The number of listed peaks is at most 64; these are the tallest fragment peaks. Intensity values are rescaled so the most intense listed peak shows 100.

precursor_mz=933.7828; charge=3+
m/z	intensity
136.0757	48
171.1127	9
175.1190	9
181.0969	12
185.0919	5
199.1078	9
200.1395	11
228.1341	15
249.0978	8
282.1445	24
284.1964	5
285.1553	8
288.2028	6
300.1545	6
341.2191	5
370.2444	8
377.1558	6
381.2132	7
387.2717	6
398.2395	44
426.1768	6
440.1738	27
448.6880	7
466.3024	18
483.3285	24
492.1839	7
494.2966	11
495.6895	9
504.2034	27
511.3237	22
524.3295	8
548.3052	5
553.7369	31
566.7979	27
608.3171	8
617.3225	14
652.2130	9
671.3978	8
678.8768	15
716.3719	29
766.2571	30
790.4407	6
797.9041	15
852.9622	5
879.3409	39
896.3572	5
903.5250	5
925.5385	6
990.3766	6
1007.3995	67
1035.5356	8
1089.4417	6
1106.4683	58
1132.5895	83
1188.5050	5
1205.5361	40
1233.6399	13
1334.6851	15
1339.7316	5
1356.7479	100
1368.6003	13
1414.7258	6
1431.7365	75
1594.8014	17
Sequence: [Gln->pyro-Glu]-QHQDC[Carbamidomethyl]NLQVVYPTTPSNYFHVLR (0.99)
Formula: C125H183N35O37S
Theoretical neutral mass: 2798.3235 Da
Error: +1.1 ppm
Explained intensity: 74%
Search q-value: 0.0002
From protein: 2-oxoglutarate dehydrogenase, mitochondrial (A0A0F7SJU1)
Neutral mass: 2798.327 Da
Peak assignments:
136.0757 imm. Y
171.1127 int(PT-CO)
175.1190 y1
181.0969 int(PT-H2O)
185.0919 int(PS)
199.1078 int(PT)
200.1395 int(NL-CO)
228.1341 int(NL)
249.0978 b2
282.1445 int(PTT-H2O)
288.2028 y2
300.1545 int(PTT)
341.2191 int(LQV)
370.2444 y3-NH3
377.1558 b3
387.2717 y3
440.1738 b7 2+
492.1839 b4
495.6895 b8-NH3 2+
504.2034 b8 2+
524.3295 y4
553.7369 b9 2+
566.7979 y9 2+
608.3171 y10-H2O 2+
617.3225 y10 2+
652.2130 b5
671.3978 y5
716.3719 y12 2+
766.2571 b6
797.9041 y13 2+
879.3409 b7
990.3766 b8-NH3
1007.3995 b8
1035.5356 y8
1089.4417 b9-NH3
1106.4683 b9
1132.5895 y9
1188.5050 b10-NH3
1205.5361 b10
1233.6399 y10
1334.6851 y11
1368.6003 b11
1431.7365 y12
1594.8014 y13

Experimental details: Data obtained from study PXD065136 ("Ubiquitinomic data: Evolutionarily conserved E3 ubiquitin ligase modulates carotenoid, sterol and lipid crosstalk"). The biological source of the sample is Phaffia rhodozyma. Sample conditions: strain: CBS 6938; material: cells; time: 12 h culture; extract: K-ε-GG ubiquitin remnant peptide enrichment. The proteins underwent trypsin digestion. Instrument: Q Exactive HF-X, HCD.